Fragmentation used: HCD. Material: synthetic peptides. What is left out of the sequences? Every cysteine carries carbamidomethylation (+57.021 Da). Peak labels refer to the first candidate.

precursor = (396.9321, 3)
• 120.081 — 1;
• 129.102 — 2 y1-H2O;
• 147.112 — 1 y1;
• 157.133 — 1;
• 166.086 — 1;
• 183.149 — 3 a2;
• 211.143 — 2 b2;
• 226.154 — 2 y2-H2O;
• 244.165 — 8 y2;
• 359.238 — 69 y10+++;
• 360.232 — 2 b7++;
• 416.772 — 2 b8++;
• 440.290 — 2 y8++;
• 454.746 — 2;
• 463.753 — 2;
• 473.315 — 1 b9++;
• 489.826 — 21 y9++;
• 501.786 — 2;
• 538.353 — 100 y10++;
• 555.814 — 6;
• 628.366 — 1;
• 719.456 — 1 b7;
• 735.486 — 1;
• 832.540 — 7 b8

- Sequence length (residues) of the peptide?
  It has 11 residues.

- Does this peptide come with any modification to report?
  No, none to report.

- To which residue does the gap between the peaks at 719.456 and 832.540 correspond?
  A gap of 113.084 fits leucine or isoleucine (L/I), residue mass 113.084.

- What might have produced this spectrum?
  LPVRPGVLLPK, probability 99%